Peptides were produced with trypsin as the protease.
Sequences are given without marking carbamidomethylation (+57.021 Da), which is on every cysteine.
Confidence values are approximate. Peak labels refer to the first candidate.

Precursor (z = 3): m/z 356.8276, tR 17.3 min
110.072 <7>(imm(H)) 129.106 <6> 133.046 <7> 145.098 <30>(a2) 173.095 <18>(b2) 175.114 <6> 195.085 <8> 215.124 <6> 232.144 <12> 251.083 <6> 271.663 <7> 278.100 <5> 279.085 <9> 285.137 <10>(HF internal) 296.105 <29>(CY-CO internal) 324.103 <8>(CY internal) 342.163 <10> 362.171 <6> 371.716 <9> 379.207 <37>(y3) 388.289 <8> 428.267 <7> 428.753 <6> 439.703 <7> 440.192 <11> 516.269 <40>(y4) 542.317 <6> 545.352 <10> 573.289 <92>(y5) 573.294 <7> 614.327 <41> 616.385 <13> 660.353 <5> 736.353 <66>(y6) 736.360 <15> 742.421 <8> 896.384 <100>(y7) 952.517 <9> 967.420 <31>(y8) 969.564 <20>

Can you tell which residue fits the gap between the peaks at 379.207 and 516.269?
Gap of 137.062 observed, consistent with residue mass 137.059 for histidine (H).

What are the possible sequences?
TACYGHFGR
Conf.: confident

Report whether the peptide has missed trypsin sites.
None.

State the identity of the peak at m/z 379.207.
m/z 379.207 represents y3, namely the last 3 residues (FGR), charge 1+.

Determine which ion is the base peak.
Identity of m/z 896.384: y7 - the last 7 residues (CYGHFGR), charge 1+.